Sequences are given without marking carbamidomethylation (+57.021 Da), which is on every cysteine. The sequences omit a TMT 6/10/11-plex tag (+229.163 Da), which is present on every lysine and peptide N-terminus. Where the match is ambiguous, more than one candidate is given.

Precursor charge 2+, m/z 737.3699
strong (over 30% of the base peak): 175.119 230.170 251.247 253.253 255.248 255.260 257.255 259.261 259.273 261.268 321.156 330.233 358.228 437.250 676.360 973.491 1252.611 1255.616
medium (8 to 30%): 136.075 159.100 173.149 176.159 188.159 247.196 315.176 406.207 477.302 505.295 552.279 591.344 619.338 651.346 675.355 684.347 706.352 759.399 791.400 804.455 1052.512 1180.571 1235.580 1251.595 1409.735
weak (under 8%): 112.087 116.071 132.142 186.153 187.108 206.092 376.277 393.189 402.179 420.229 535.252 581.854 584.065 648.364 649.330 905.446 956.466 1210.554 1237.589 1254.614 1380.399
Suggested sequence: QFNGM(+15.99)VDVYR
Conf.: 0.99
Alternatives: none in contention
Formula: C62[13C]4H101N16[15N]O19S
Error: -2.2 ppm
Matched intensity: 38%
Measured neutral mass: 1472.725 Da
Stretches of unproven order: V8-Y9
Assigned peaks:
mz,ion
112.09,imm R-NH3
136.08,imm Y
175.12,y1
230.17,cleaved tag
321.16,y2-NH3
330.23,a1
358.23,b1
437.25,y3
477.30,a2
505.30,b2
535.25,y4-NH3
552.28,y4
591.34,a3
619.34,b3
648.36,a4
651.35,y5
676.36,b4
759.40,b5-CH4SO
791.40,y7-CH4SO
905.45,y8-CH4SO
973.49,b7-CH4SO
1052.51,y9-CH4SO

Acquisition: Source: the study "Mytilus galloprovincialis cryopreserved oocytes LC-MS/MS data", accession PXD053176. Sample source (organism): Mytilus galloprovincialis. Recorded for this sample: material: oocytes; multiplexed conditions: seawater control, DMSO 1.5 M, ethylene glycol 1.5 M, each cryoprotectant with flash freezing or monitored slow freezing; fraction: 5. Peptides were generated by digestion with trypsin. Note that the instrument was LTQ Orbitrap Elite.